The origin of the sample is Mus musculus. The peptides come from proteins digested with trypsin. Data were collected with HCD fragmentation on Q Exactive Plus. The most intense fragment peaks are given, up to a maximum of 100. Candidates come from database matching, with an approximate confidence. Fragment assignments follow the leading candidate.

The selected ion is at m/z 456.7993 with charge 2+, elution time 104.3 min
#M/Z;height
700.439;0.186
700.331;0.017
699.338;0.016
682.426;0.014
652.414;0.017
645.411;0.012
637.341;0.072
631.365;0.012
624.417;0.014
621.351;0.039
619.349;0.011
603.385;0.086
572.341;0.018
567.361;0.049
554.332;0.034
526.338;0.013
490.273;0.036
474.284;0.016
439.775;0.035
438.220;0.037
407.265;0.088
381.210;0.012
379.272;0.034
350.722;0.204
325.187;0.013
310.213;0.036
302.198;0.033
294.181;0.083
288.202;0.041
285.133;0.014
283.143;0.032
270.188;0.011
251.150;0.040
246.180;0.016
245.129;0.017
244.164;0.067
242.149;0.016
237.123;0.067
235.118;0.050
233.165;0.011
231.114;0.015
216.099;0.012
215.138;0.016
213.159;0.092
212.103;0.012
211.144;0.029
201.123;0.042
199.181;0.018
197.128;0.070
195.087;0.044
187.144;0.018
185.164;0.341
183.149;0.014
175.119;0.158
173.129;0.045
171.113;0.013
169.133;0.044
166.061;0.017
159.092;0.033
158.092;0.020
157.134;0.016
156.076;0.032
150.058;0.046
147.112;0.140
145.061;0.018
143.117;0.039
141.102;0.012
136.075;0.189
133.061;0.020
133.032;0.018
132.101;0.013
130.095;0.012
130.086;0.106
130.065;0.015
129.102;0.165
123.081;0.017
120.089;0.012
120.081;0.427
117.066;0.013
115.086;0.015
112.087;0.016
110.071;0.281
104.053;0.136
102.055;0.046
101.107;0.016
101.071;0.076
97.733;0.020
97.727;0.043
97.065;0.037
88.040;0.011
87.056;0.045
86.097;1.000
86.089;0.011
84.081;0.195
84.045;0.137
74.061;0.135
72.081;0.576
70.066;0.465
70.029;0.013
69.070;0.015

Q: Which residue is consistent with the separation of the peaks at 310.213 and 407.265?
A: The gap comes to 97.052. The residue that fits is proline (P), residue mass 97.053.

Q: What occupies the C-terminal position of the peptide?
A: Lysine, K.

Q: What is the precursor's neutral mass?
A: 911.584 Da; that is (m/z − 1.00728) times 2.

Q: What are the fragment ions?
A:
- y_1 +K, 147.112
- y_2 +F, 294.181
- y_5 +PVI, 603.385
- y_5^2, 302.198
- y_6 +P, 700.439
- y_6^2, 350.722
- b_2 +VL, 213.159
- b_3 +P, 310.213
- b_4 +P, 407.265
- y_1-H2O, 129.102
- y_1-NH3, 130.086
- a_2, 185.164
- a_4, 379.272
- int PV-CO, 169.133
- int LP-CO, 183.149
- int PV, 197.128
- int LP, 211.144
- int PPVIF, 554.332
- imm P, 70.066
- imm V, 72.081
- imm K-NH3, 84.081
- imm L/I, 86.097
- imm K, 101.107
- imm F, 120.081

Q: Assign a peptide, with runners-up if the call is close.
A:
  VLPPVIFK, probability 0.95

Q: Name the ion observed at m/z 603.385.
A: The m/z 603.385 peak is y_5, meaning the last 5 residues (PVIFK), charge 1+.

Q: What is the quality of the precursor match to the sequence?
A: Calculated m/z 456.7995 implies an error of -0.4 ppm.